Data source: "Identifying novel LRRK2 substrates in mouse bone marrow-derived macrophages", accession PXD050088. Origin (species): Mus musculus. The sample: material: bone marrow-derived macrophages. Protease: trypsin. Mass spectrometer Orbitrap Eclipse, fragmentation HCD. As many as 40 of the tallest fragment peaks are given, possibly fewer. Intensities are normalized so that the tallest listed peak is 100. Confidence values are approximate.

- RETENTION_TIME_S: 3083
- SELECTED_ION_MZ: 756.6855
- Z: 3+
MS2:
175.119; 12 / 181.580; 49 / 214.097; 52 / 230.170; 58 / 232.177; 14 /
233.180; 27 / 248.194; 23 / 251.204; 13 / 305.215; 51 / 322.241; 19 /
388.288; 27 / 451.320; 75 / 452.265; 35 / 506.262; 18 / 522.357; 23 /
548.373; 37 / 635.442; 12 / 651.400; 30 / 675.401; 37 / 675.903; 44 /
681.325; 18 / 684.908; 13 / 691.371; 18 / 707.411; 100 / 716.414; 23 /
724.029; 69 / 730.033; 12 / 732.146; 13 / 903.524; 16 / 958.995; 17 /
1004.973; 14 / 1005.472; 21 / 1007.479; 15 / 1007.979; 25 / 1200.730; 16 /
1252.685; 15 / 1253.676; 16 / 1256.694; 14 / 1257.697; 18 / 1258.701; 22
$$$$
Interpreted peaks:
ion	m/z
intact tag	305.215
y1	451.320
b11-H3PO4 2+	681.325
parent-H3PO4 3+	724.029
ID: [TMTpro]-GGFGPRDADS[Phospho]DENDK[TMTpro]
Confidence: about even